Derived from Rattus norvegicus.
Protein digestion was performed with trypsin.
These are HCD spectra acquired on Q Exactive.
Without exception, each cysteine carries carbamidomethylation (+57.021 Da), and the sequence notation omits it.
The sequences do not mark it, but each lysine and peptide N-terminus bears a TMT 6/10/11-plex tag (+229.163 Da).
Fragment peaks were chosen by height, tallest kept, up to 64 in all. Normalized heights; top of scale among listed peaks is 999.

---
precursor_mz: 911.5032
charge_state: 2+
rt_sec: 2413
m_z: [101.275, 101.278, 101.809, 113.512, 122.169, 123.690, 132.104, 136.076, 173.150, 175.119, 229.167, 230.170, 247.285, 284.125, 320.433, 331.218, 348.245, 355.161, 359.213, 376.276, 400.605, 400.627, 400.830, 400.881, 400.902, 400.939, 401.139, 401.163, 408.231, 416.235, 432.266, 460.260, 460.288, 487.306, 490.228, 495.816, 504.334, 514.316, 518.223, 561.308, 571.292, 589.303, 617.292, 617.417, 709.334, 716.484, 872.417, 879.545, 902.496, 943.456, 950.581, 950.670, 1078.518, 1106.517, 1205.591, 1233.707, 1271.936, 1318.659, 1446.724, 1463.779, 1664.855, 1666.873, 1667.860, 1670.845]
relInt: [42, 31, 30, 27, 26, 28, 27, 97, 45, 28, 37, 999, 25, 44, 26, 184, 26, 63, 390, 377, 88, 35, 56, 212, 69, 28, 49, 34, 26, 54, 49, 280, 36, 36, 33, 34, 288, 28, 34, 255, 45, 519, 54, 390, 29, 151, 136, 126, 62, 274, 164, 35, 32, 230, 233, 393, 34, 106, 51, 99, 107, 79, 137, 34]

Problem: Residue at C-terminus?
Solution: Lysine (K)

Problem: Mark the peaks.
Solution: 376.276: y1 +K | 504.334: y2 +Q | 617.417: y3 +I | 716.484: y4 +V | 879.545: y5 +Y | 950.581: y6 +A | 1233.707: y9 +PGE | 1463.779: y11 +TE | 359.213: b1 +E | 460.260: b2 +T | 589.303: b3 +E | 872.417: b6 +PGE | 943.456: b7 +A | 1106.517: b8 +Y | 1205.591: b9 +V | 1318.659: b10 +I | 1446.724: b11 +Q | 487.306: y2-NH3 | 571.292: b3-H2O | 331.218: a1 | 432.266: a2 | 561.308: a3 | 1078.518: a8 | 902.496: precursor-H2O(2+) | 284.125: internal-EPG | 355.161: internal-PGEA | 518.223: internal-PGEAY | 617.292: internal-PGEAYV | 136.076: imm Y | 230.170: cleaved tag

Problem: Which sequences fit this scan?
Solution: ETEPGEAYVIQK
Conf.: 0.99